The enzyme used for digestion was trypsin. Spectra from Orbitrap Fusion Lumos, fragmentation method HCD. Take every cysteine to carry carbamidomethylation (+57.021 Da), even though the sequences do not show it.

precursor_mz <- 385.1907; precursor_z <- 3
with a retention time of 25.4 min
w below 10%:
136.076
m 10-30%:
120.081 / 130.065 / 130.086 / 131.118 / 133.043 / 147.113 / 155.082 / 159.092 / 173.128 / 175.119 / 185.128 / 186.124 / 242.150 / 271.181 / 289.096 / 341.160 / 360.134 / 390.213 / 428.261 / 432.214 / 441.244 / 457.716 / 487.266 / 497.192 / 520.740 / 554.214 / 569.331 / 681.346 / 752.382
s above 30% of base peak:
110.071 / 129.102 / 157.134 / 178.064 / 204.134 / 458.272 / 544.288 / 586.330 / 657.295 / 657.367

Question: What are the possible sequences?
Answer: ICQAHGPWGK (prob. 99%)

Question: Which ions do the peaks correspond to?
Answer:
imm H: 110.071
y1-18: 129.102
y1-17: 130.086
imm C(cam): 133.043
y1: 147.113
imm W: 159.092
y2-18: 186.124
y2: 204.134
int GPW: 341.160
int CQA: 360.134
y3: 390.213
y8-17^2: 432.214
y4: 487.266
int CQAH: 497.192
y9^2: 520.740
y5: 544.288
y6: 681.346
y7: 752.382

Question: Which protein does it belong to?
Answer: Basement membrane-specific heparan sulfate proteoglycan core protein (HSPG2, P98160), residues 3465 to 3474.

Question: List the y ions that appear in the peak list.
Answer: y1, y2, y3, y4, y5, y6, y7 and y9.

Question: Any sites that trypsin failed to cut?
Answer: Missed cleavages: none.